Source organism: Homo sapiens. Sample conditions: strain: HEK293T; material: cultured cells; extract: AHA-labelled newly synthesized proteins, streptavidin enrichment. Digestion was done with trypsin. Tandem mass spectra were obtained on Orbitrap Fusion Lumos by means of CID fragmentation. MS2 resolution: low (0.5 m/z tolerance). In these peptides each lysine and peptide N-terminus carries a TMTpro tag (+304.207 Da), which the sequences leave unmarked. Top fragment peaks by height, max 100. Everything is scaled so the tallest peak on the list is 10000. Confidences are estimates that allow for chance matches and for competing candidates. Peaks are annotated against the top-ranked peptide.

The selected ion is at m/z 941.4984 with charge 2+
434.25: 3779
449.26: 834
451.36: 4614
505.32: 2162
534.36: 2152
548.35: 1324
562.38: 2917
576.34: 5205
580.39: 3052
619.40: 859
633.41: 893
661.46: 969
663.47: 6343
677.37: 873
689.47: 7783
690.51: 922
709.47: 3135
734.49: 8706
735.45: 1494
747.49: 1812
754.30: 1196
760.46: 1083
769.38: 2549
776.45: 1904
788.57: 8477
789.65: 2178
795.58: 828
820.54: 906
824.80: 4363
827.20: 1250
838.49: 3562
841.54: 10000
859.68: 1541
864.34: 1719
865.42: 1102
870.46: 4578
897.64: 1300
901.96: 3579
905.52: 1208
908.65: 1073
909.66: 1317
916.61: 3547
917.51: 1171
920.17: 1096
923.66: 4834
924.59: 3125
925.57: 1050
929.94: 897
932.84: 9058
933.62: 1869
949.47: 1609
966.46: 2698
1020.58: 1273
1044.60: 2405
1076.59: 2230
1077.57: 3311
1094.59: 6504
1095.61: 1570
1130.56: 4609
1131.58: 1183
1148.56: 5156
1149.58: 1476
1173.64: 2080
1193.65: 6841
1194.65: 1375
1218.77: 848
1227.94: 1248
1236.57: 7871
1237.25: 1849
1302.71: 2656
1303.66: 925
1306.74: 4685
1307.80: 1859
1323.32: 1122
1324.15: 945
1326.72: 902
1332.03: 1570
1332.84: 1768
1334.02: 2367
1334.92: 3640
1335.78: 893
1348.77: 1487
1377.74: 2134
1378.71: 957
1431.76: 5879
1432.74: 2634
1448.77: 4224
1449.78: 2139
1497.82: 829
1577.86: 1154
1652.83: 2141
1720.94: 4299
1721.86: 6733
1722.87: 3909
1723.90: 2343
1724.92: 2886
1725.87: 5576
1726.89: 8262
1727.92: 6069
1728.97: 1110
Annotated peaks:
m/z 451.36: y1
m/z 580.39: y2
m/z 734.49: y4
m/z 949.47: y6
m/z 1348.77: y9
m/z 534.36: b2
m/z 633.41: b3
m/z 747.49: b4
m/z 1020.58: b6
m/z 1148.56: b7
m/z 1302.71: b9
m/z 1431.76: b10
m/z 562.38: y2-H2O
m/z 619.40: y3-H2O
m/z 1130.56: b7-H2O
m/z 932.84: precursor-H2O²⁺
m/z 735.45: y4 M+1
m/z 1149.58: b7 M+1
m/z 1303.66: b9 M+1
m/z 1432.74: b10 M+1
Sequence: NDVNWSQPGEK (prob. 0.99)
PTMs: only the fixed ones | Precursor mass error: -2.9 ppm | Matched intensity: 22% | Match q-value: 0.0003 | From protein: Phosphatidylinositol-binding clathrin assembly protein (PICALM, Q13492) | Residues: 560-570